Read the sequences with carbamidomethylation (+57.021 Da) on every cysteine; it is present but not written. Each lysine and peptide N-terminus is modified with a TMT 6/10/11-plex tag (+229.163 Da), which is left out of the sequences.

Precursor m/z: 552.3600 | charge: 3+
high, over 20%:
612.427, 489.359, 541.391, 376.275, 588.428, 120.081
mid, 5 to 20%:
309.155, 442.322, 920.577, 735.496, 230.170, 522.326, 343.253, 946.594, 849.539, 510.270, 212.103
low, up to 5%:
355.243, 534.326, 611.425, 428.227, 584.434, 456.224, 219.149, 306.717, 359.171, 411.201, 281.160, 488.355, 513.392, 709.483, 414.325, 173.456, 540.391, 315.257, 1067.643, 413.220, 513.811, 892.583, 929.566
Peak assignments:
immonium F: 120.08
internal PN: 212.10
tag ion: 230.17
internal PPN: 309.16
a1: 315.26
b1: 343.25
internal PNF: 359.17
y1: 376.28
a2: 414.33
b2: 442.32
internal PPNF: 456.22
y2: 489.36
a3: 513.39
y7-NH3^2+: 513.81
y7^2+: 522.33
b3: 541.39
a4: 584.43
y3: 588.43
b4: 612.43
b5: 709.48
y4: 735.50
y5: 849.54
a7: 892.58
b7: 920.58
y6-NH3: 929.57
y6: 946.59
b8: 1067.64
Match: LVVAPPNFVIK, probability 0.99
Molecular formula: C75[13C]8H137N15[15N]2O17
Calculated mass: 1654.0587 Da
Backbone bonds with an ion: 10 of 10
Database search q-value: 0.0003
Measured neutral mass: 1654.058 Da

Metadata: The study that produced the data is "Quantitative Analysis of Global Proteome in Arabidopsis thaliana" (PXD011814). Sample species: Arabidopsis thaliana. Conditions of this sample: material: seedling. Proteins were subjected to digestion with trypsin. Mass spectrometer: Q Exactive. Fragmentation method: HCD.